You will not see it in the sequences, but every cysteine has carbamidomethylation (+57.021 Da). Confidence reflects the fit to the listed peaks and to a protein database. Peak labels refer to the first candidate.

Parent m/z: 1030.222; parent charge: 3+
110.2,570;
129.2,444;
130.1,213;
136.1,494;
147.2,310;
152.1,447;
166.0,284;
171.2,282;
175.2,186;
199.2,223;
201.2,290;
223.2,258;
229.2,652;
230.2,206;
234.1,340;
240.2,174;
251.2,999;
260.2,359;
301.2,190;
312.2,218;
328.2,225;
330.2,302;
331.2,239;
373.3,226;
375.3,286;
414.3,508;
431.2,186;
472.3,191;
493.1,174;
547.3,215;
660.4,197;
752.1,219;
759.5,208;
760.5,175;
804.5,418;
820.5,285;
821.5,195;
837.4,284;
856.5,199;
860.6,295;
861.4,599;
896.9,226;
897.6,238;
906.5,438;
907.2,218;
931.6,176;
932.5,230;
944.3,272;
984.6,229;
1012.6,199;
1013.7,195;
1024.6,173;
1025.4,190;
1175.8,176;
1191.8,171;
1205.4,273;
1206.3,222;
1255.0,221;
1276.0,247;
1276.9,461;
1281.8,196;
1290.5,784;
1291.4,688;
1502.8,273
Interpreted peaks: 147.2: y1 +K, 260.2: y2 +L, 373.3: y3 +L, 897.6: y26³⁺, 856.5: b8, 984.6: b10 +GA, 861.4: b17²⁺, 1205.4: b23²⁺, 1255.0: b24²⁺ +V, 1290.5: b25²⁺ +A, 860.6: b25³⁺, 906.5: b26³⁺ +H, 759.5: b15-H2O²⁺, 129.2: a1 or y1-H2O, 493.1: b10²⁺ or y4-NH3, 1024.6: precursor-H2O³⁺, 110.2: imm. H
Ranked matches: {"RIEAVTGEGAITTVHADSDRLSEVAHLLK": 0.90}
Molecular formula: C132H222N40O45 | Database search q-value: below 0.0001 | Taxon: Escherichia coli | Neutral mass: 3087.644 Da | Order taken from the database: R1-E3, A4-E8, G9-A10, I11-D17, S18-E23

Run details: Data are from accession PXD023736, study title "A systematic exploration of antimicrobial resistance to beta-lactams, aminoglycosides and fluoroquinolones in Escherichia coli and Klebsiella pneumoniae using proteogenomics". Biological source: Escherichia coli. Conditions of this sample: material: cell pellet; medium: Mueller-Hinton II broth; time: overnight culture. Cleaved with trypsin. Instrument: Orbitrap Fusion Lumos (fragmentation by HCD). Fragments were measured at unit resolution, so match them within 0.5 m/z.